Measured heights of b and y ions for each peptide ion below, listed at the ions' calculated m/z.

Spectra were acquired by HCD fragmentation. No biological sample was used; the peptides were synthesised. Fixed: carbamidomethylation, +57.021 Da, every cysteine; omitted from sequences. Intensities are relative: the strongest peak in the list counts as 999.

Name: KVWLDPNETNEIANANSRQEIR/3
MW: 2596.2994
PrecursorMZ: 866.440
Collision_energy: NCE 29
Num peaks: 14
175.119 10 y1
228.171 40 b2
414.250 40 b3
527.334 60 b4
579.802 10 y10(2+)
636.344 10 y11(2+)
642.361 140 b5
808.411 50 y14(2+)
978.480 999 y17(2+)
1027.009 10 b18(2+)
1035.994 300 y18(2+)
1092.536 210 y19(2+)
1185.575 300 y20(2+)
1235.109 90 y21(2+)

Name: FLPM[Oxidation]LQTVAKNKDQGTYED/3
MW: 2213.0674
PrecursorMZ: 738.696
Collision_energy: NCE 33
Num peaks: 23
134.045 480 y1
261.160 729 b2
263.087 270 y2
426.151 230 y3
527.198 50 y4
584.220 60 y5
599.273 60 y10(2+)
630.344 60 b11(2+)
712.278 220 y6
734.849 80 y13(2+)
798.879 70 y14(2+)
847.438 110 b7
855.421 260 y15(2+)
928.938 180 y16(2+)
955.400 120 y8
977.465 999 y17(2+)
1069.443 210 y9
1197.538 180 y10
1268.575 350 y11
1367.644 130 y12
1468.691 170 y13
1596.750 60 y14
1709.834 90 y15

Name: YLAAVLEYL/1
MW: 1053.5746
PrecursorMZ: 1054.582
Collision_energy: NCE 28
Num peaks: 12
132.102 30 y1
277.155 250 b2
295.165 270 y2
348.192 599 b3
419.229 999 b4
424.208 50 y3
518.297 939 b5
537.292 100 y4
631.381 360 b6
707.397 20 y6
760.424 360 b7
923.487 100 b8

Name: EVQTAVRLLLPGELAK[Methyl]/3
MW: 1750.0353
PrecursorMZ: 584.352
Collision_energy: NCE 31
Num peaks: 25
161.128 50 y1
229.118 80 b2
232.166 50 y2
314.687 460 y6(2+)
345.250 80 y3
357.177 30 b3
371.229 30 y7(2+)
392.719 30 b7(2+)
449.261 20 b8(2+)
474.292 30 y4
531.314 130 y5
562.364 90 y10(2+)
611.898 200 y11(2+)
628.366 999 y6
647.416 340 y12(2+)
697.940 879 y13(2+)
741.451 190 y7
761.969 999 y14(2+)
784.431 10 b7
811.504 30 y15(2+)
854.535 30 y8
897.515 30 b8
967.619 20 y9
1010.599 40 b9
1123.683 30 b10

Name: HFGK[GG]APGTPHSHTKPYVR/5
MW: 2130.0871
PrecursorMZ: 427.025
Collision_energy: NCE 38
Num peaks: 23
175.119 300 y1
267.655 140 y4(2+)
274.187 50 y2
285.135 509 b2
292.651 40 b4(2+)
300.840 30 y7(3+)
342.156 70 b3
437.251 180 y3
450.756 50 y7(2+)
494.272 100 y8(2+)
534.303 999 y4
562.802 120 y9(2+)
584.294 50 b4
611.328 240 y10(2+)
655.331 30 b5
662.398 180 y5
690.363 100 y12(2+)
763.446 300 y6
900.505 160 y7
987.537 250 y8
997.521 30 y17(2+)
1124.596 50 y9
1221.649 30 y10

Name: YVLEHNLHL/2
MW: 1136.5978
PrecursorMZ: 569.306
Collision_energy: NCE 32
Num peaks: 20
132.102 30 y1
263.139 809 b2
269.161 430 y2
317.177 190 y5(2+)
376.223 80 b3
381.698 130 y6(2+)
382.245 110 y3
438.240 420 y7(2+)
487.775 190 y8(2+)
496.288 230 y4
503.759 90 b8(2+)
505.266 20 b4
633.347 569 y5
642.325 40 b5
756.367 140 b6
762.389 539 y6
869.452 230 b7
875.473 999 y7
974.542 100 y8
1006.510 20 b8

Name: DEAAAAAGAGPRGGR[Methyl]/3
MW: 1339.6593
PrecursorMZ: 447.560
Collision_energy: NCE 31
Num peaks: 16
245.077 579 b2
278.669 10 y5(2+)
307.180 20 y6(2+)
316.114 260 b3
342.699 20 y7(2+)
371.209 120 y8(2+)
387.151 60 b4
406.728 260 y9(2+)
442.246 569 y10(2+)
458.188 10 b5
477.765 989 y11(2+)
513.284 919 y12(2+)
519.752 50 b12(2+)
548.802 999 y13(2+)
741.411 20 y8
812.449 10 y9

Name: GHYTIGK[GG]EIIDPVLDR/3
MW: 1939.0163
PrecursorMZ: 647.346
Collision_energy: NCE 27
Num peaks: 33
175.119 80 y1
195.088 270 b2
290.146 30 y2
300.179 150 y5(2+)
357.693 30 y6(2+)
358.151 120 b3
403.230 70 y3
414.235 20 y7(2+)
436.225 90 b7(2+)
459.199 100 b4
470.777 20 y8(2+)
500.746 140 b8(2+)
502.298 50 y4
557.288 250 b9(2+)
572.283 100 b5
599.351 999 y5
613.830 110 b10(2+)
629.304 90 b6
656.367 50 y10(2+)
671.344 130 b11(2+)
684.878 60 y11(2+)
714.378 609 y6
741.420 60 y12(2+)
791.944 50 y13(2+)
827.462 559 y7
871.442 80 b7
873.475 100 y14(2+)
940.546 180 y8
1000.485 160 b8
1069.589 130 y9
1113.569 80 b9
1226.653 20 b10
1341.680 20 b11

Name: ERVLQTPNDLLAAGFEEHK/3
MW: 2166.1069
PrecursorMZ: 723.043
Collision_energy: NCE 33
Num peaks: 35
147.113 60 y1
284.172 350 y2
286.151 60 b2
313.685 30 b5(2+)
345.166 10 y5(2+)
364.208 30 b6(2+)
373.677 60 y6(2+)
385.219 40 b3
409.196 120 y7(2+)
413.214 110 y3
444.714 100 y8(2+)
469.756 10 b8(2+)
498.303 170 b4
501.256 40 y9(2+)
527.270 380 b9(2+)
542.257 100 y4
583.812 200 b10(2+)
626.362 480 b5
640.354 80 b11(2+)
675.872 30 b12(2+)
689.325 120 y5
711.391 10 b13(2+)
720.859 30 y13(2+)
727.410 679 b6
746.347 589 y6
817.384 669 y7
888.421 999 y8
938.505 60 b8
1001.505 430 y9
1053.532 849 b9
1114.589 50 y10
1166.616 410 b10
1229.616 30 y11
1279.700 60 b11
1440.712 10 y13

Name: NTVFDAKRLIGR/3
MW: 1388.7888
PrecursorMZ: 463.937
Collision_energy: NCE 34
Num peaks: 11
175.119 340 y1
216.098 170 b2
307.708 30 y5(2+)
315.166 30 b3
345.224 20 y3
371.756 40 y6(2+)
407.275 629 y7(2+)
464.788 280 y8(2+)
538.322 999 y9(2+)
587.856 559 y10(2+)
638.380 100 y11(2+)

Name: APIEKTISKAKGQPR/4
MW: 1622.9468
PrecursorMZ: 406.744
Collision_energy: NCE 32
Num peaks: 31
169.097 190 b2
175.119 220 y1
272.172 330 y2
282.181 10 b3
291.175 80 y8(3+)
293.177 80 y5(2+)
328.696 180 y6(2+)
328.870 50 y9(3+)
362.552 50 y10(3+)
392.743 210 y7(2+)
400.230 60 y3
405.251 160 y11(3+)
436.259 999 y8(2+)
448.265 280 y12(3+)
451.601 10 b13(3+)
457.252 539 y4
484.792 40 b9(2+)
485.960 789 y13(3+)
492.801 330 y9(2+)
518.310 739 y14(3+)
539.319 20 b5
543.325 599 y10(2+)
585.347 280 y5
607.372 500 y11(2+)
640.366 20 b6
656.384 350 y6
671.894 509 y12(2+)
728.436 90 y13(2+)
784.479 40 y7
871.511 110 y8
984.595 10 y9

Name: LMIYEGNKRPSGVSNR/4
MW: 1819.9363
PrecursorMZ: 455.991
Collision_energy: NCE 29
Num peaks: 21
175.119 30 y1
245.132 160 b2
376.194 30 y3
391.215 50 y11(3+)
434.229 50 y12(3+)
436.738 40 y8(2+)
449.568 20 b12(3+)
488.583 450 y13(3+)
500.786 20 y9(2+)
521.279 20 b4
526.278 809 y14(3+)
557.807 40 y10(2+)
569.958 430 y15(3+)
586.318 400 y11(2+)
601.821 10 b10(2+)
619.316 10 y6
650.839 639 y12(2+)
716.369 30 y7
723.382 30 b13(2+)
732.371 999 y13(2+)
788.913 80 y14(2+)